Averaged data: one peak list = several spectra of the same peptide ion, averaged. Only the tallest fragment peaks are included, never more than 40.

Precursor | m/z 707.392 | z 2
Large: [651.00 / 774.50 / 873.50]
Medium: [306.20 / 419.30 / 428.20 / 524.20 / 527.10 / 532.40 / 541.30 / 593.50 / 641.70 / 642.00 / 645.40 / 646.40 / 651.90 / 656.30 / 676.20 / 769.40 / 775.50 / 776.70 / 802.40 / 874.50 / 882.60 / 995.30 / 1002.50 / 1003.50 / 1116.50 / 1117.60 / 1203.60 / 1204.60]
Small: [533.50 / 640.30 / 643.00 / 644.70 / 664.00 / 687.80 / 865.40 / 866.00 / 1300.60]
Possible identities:
* IPSNEVELLIMR, probability 0.99
Mods: none
Elemental formula: C62H108N16O19S
Stretches of unproven order: M11-R12
Explained peaks: 306.20 = y2+, 419.30 = y3+, 532.40 = y4+, 645.40 = y5+, 774.50 = y6+, 873.50 = y7+, 1002.50 = y8+, 1116.50 = y9+, 1203.60 = y10+, 1300.60 = y11+, 651.00 = y11++, 541.30 = b5+, 640.30 = b6+, 769.40 = b7+, 882.60 = b8+, 428.20 = y7-H2O++, 593.50 = y10-H2O++, 642.00 = y11-H2O++, 524.20 = b5-NH3+, 865.40 = b8-NH3+, 533.50 = y4+ 13C, 646.40 = y5+ 13C, 775.50 = y6+ 13C, 874.50 = y7+ 13C, 1003.50 = y8+ 13C, 1117.60 = y9+ 13C, 1204.60 = y10+ 13C

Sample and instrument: This one is from Schizosaccharomyces pombe. Acquired with CID fragmentation. The fragment scans are low resolution (about ±0.5 m/z).